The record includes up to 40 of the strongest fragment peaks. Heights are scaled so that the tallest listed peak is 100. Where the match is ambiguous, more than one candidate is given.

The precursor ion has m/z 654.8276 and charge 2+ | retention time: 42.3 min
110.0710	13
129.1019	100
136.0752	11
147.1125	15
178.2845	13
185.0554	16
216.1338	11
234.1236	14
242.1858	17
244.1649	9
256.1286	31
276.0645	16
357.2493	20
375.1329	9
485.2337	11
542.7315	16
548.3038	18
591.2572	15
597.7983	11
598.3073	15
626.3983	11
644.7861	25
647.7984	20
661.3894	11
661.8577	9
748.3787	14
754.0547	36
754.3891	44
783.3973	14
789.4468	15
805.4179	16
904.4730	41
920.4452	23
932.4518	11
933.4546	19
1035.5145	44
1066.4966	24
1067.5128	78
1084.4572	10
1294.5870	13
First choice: SSVMDGAIASGVSK
Confidence: good
PTMs: none
Molecular formula: C53H93N15O21S
Intensity explained: 34%
Bond coverage: 6 of 13
Measured neutral mass: 1307.641 Da
Residues whose order the peaks leave open: S1-V3, G6-A7, A9-S13
Annotation: {"129.10": "y(1)-H2O", "147.11": "y(1)", "216.13": "y(2)-H2O", "256.13": "b(3)-H2O", "375.13": "MDGA internal", "548.30": "y(6)", "661.39": "y(7)", "789.45": "y(9)", "904.47": "y(10)", "1035.51": "y(11)"}

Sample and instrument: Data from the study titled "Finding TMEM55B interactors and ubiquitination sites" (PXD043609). In terms of species, the sample is from Homo sapiens. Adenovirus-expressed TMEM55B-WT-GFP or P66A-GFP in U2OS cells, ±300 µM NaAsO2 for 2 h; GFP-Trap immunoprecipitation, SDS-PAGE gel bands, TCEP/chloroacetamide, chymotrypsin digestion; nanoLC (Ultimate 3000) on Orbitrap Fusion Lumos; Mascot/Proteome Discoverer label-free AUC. Sample details: strain: U2OS; material: cells; genotype: overexpression of TMEM55B-GFP; extract: GFP immunoprecipitation, gel bands. Instrument: Orbitrap Fusion Lumos (fragmentation by HCD).